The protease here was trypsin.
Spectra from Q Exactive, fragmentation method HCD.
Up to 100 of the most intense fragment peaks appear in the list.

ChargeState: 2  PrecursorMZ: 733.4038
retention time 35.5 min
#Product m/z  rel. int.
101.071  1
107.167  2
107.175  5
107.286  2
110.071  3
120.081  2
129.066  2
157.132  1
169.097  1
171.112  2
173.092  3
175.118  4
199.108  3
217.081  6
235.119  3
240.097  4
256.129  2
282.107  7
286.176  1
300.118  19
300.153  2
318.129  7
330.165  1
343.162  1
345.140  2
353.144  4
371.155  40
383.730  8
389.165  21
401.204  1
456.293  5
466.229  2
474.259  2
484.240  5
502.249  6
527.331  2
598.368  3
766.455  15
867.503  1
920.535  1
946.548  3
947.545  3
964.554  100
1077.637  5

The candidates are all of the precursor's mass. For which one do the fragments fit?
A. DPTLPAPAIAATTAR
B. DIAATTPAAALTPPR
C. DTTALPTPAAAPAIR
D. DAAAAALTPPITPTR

C, sequence DTTALPTPAAAPAIR.

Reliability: very high
Fragment assignments:
- y1, 175.118
- y4, 456.293
- y5, 527.331
- y6, 598.368
- y8, 766.455
- y8²⁺, 383.730
- y9, 867.503
- y10, 964.554
- y11, 1077.637
- b2, 217.081
- b3, 318.129
- b4, 389.165
- b5, 502.249
- y10-H2O, 946.548
- b3-H2O, 300.118
- b4-H2O, 371.155
- b5-H2O, 484.240
- int PA, 169.097
- int PT-CO, 171.112
- int TA, 173.092
- int PT, 199.108
- int TAL, 286.176
- y10-H2O isotope, 947.545